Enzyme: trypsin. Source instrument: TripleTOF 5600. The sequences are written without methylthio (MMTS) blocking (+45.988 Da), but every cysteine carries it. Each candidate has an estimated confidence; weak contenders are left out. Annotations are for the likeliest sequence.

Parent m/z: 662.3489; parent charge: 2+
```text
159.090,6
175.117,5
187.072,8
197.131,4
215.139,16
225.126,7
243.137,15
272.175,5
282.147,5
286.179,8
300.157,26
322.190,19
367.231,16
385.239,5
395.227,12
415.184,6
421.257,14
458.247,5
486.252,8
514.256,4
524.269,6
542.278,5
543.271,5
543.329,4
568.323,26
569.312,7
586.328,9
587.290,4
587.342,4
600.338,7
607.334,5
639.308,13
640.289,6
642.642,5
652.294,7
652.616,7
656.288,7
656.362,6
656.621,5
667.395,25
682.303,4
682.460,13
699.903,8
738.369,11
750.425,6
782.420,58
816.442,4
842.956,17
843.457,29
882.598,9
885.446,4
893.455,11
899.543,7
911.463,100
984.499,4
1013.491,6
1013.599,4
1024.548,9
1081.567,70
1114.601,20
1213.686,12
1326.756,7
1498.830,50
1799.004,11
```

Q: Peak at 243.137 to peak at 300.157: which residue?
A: The residue mass of glycine (G) is 57.021, which matches the gap of 57.020.

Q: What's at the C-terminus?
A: Arginine, i.e. R.

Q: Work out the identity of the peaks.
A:
175.117 y1+
215.139 a2+
225.126 b2-H2O+
243.137 b2+
282.147 b3-H2O+
300.157 b3+
322.190 y2+
395.227 b4-H2O+
415.184 internal GLED
421.257 y3+
524.269 b5-H2O+
542.278 b5+
568.323 y4+
639.308 b6-H2O+
667.395 y5+
738.369 b7-H2O+
782.420 y6+
885.446 b8-H2O+
893.455 y7-H2O+
911.463 y7+
984.499 b9-H2O+
1024.548 y8+
1081.567 y9+

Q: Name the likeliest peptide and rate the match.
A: ELGLEDVFVFR (99%)

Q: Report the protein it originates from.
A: AMP-dependent synthetase/ligase domain-containing protein (Tb06.4M18.120, Q584V5), residues 414 to 424.

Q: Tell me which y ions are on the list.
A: y1, y2, y3, y4, y5, y6, y7, y8 and y9.

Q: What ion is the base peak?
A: The peak at m/z 911.463 is assigned to y7+, which represents the last 7 residues (EDVFVFR), charge 1+.

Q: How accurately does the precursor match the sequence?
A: The theoretical m/z is 662.3508, which gives an error of -2.9 ppm.